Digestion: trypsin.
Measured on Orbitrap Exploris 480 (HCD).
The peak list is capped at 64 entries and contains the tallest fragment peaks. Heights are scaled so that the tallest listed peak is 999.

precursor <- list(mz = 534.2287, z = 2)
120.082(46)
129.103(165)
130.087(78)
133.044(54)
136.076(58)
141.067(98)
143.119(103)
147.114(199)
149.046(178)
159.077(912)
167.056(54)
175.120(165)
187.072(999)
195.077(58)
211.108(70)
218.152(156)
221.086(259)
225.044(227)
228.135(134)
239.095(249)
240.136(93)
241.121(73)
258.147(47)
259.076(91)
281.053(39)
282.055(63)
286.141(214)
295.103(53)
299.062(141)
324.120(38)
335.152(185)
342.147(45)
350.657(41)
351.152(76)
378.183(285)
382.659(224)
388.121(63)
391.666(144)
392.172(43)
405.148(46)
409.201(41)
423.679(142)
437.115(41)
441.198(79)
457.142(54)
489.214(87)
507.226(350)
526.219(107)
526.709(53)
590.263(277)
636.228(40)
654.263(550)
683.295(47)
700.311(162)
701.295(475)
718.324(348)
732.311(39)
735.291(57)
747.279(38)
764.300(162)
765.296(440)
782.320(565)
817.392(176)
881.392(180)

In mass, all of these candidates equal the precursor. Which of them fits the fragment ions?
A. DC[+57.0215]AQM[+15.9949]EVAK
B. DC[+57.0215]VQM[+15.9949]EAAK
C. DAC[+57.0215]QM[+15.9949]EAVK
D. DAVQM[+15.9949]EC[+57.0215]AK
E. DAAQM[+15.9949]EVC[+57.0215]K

The answer is D.

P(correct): 99%
Peak labels: b2+ = 187.072, a2+ = 159.077, y6+ = 782.320, y5+ = 654.263, y6-NH3+ = 765.296, y4+ = 507.226, y6-CH4SO+ = 718.324, y3+ = 378.183, y5-CH4SO+ = 590.263, y6-H2O++ = 382.659, b3+ = 286.141, y1+ = 147.114, y7+ = 881.392, y7-CH4SO+ = 817.392, y1-H2O+ = 129.103, y2+ = 218.152, y6++ = 391.666, int(VQ) = 228.135, y4-H2O+ = 489.214, y7++ = 441.198, y1-NH3+ = 130.087, imm C(cam) = 133.044, a3+ = 258.147, int(QM[+15.9949]E) = 405.148, y7-CH4SO++ = 409.201